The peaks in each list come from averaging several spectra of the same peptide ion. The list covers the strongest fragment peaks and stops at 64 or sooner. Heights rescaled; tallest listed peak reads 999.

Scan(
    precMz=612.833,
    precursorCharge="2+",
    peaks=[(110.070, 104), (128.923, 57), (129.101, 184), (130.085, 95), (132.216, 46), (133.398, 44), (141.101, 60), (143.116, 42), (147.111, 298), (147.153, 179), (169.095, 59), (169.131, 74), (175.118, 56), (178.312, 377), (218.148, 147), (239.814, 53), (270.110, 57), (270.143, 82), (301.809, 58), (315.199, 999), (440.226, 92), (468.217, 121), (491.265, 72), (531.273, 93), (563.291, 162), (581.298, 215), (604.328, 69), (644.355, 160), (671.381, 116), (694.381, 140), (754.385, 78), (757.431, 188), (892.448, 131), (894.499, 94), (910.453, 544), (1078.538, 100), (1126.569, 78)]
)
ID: VGSSHLLTDPAK
Chance of being right: 99%
Modifications: none | Theoretical neutral mass: 1223.6510 Da | Protein match: Quinone-dependent D-lactate dehydrogenase (dld, P06149) | Residues: 20-31 | Protein's organism: Escherichia coli | Stretches of unproven order: G2-S3, T8-D9
Marked peaks: 110.070 is immonium H, 129.101 is a2+, 130.085 is y1-NH3+, 141.101 is int PA-CO, 147.111 is y1+, 169.095 is int PA, 218.148 is y2+, 315.199 is y3+, 440.226 is a5+, 468.217 is b5+, 491.265 is y9++, 531.273 is y5+, 563.291 is y11++, 581.298 is b6+, 644.355 is y6+, 694.381 is b7+, 757.431 is y7+, 892.448 is b9-H2O+, 894.499 is y8+, 910.453 is b9+, 1078.538 is b11+

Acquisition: Sample origin: Escherichia coli. Method used for fragmentation: HCD.